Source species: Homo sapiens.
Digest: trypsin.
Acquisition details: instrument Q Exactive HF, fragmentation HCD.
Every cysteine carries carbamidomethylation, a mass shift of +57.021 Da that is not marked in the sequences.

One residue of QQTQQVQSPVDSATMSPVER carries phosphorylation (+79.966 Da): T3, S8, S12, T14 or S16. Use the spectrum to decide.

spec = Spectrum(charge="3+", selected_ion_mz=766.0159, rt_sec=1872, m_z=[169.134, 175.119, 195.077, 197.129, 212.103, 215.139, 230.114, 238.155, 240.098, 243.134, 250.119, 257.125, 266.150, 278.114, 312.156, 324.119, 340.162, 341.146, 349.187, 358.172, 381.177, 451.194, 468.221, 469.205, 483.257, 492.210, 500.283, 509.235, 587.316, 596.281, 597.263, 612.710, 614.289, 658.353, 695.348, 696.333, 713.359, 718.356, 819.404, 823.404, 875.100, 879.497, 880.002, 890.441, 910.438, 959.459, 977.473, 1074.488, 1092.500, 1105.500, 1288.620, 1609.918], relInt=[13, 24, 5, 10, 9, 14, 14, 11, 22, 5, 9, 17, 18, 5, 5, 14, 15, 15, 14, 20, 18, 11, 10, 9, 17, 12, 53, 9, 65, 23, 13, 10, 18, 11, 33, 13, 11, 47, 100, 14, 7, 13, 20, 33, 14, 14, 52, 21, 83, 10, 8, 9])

Result: site S8, QQTQQVQS(ph)PVDSATMSPVER. y9 at 977.473, y10 at 1092.500 and y12 at 1288.620: consistent with S8, not with S12. b3 at 358.172, b5 at 614.289 and b6 at 713.359 can be explained by S8 but not by T3. Agreement with y7 at 819.404, y9 at 977.473 and y10 at 1092.500 is found for S8 but not for T14.

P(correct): 98%
Peak assignments: 169.134: int PV-CO; 175.119: y1; 197.129: int PV; 212.103: int QT-H2O; 230.114: int QT; 240.098: b2-NH3; 257.125: b2; 312.156: int PVD; 340.162: b3-H2O; 341.146: b3-NH3; 358.172: b3; 468.221: b4-H2O; 469.205: b4-NH3; 483.257: y4-NH3; 500.283: y4; 587.316: y5; 597.263: b5-NH3; 614.289: b5; 695.348: b6-H2O; 696.333: b6-NH3; 713.359: b6; 718.356: y6; 819.404: y7; 823.404: b7-H2O; 890.441: y8; 910.438: b8-H3PO4; 959.459: y9-H2O; 977.473: y9; 1074.488: y10-H2O; 1092.500: y10; 1288.620: y12